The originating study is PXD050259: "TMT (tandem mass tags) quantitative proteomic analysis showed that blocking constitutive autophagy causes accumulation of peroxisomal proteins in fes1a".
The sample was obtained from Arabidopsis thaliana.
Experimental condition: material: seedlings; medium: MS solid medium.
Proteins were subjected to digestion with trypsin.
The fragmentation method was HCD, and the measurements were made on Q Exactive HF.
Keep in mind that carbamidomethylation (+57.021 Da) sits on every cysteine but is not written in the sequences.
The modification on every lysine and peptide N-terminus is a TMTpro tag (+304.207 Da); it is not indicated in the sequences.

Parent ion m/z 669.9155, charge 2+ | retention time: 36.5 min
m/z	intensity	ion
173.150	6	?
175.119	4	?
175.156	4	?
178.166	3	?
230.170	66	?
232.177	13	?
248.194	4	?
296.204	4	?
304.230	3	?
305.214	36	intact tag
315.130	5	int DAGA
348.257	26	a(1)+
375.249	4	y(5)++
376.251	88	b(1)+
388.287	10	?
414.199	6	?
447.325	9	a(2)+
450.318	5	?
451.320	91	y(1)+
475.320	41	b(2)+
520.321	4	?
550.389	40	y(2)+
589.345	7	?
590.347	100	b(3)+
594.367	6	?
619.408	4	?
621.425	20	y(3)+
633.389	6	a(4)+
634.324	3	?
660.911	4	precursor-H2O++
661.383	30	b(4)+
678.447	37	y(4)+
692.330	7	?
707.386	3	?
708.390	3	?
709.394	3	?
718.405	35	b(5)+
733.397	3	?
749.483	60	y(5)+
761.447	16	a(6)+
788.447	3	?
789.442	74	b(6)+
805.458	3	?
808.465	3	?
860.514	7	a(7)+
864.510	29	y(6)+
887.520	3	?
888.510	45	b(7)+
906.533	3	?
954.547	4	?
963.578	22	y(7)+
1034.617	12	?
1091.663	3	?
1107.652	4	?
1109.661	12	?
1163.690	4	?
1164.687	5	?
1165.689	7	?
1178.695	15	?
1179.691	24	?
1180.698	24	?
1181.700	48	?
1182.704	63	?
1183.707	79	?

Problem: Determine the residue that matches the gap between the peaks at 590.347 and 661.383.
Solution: Gap of 71.036 observed, consistent with residue mass 71.037 for alanine (A).

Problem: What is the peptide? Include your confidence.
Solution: {"AVDAGAVK": 0.99}